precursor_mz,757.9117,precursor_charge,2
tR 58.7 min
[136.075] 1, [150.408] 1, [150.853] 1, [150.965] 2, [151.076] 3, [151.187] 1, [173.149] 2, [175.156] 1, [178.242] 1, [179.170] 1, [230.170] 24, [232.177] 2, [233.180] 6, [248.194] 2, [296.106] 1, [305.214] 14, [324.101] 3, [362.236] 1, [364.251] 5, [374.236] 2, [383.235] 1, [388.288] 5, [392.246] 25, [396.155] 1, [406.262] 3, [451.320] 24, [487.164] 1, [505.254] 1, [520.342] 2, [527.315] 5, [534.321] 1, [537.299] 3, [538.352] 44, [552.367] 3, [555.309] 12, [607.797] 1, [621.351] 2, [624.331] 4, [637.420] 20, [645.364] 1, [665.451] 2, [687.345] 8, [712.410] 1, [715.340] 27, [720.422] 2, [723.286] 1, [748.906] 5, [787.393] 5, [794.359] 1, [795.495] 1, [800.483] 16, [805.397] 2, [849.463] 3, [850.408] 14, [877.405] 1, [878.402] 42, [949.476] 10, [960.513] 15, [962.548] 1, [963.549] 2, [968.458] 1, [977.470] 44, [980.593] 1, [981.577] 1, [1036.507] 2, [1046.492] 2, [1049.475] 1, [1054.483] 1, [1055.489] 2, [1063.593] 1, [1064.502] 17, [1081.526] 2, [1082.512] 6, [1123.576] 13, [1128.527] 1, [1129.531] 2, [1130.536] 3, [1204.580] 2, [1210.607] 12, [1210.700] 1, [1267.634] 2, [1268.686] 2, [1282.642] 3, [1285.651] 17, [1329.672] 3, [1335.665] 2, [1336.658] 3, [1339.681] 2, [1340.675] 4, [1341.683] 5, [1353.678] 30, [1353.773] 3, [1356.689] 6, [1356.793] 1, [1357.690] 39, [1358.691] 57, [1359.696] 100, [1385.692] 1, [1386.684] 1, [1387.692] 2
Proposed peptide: [TMTpro]-SYC[Carbamidomethyl]YVSK[TMTpro]
P(correct): 0.99
Molecular formula: C56[13C]14H109N11[15N]4O19S
Monoisotopic mass: 1513.8096 Da
Precursor error: -0.5 ppm
Intensity explained: 47%
Cleavages seen: 6 of 6
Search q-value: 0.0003
Protein match: Isopentenyl-diphosphate Delta-isomerase 1 (IDI1, Q13907)
Protein positions: 170-176
Organism: Homo sapiens
Measured neutral mass: 1513.809 Da
Order not fixed by the main ion series: none
Ion assignments: 538.352: y2, 977.470: b5, 878.402: b4, 715.340: b3, 392.246: b1, 451.320: y1, 637.420: y3, 1064.502: b6, 800.483: y4, 960.513: y5, 850.408: a4, 305.214: whole tag, 1123.576: y6, 555.309: b2, 949.476: a5, 687.345: a3, 527.315: a2, 748.906: parent-H2O²⁺, 364.251: a1, 537.299: b2-H2O, 324.101: internal YC[Carbamidomethyl], 1046.492: b6-H2O, 1036.507: a6, 520.342: y2-H2O, 487.164: internal YC[Carbamidomethyl]Y, 296.106: internal YC[Carbamidomethyl]-CO, 136.075: imm Y
Likely co-fragmented peptide: [TMTpro]-TQSVEITK[TMTpro] (2+, m/z 757.46): 534.321: b2, 552.367: y2, 621.351: b3, 665.451: y3, 720.422: b4, 849.463: b5, 962.548: b6, 980.593: y6, 1063.593: b7

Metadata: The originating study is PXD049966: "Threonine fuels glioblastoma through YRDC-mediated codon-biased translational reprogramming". The specimen is from Homo sapiens. Sample conditions: strain: GSC456; material: glioblastoma stem cells; health: glioblastoma; fraction: 04. Enzyme used for proteolysis: trypsin. Recorded with HCD fragmentation (instrument: Orbitrap Fusion Lumos).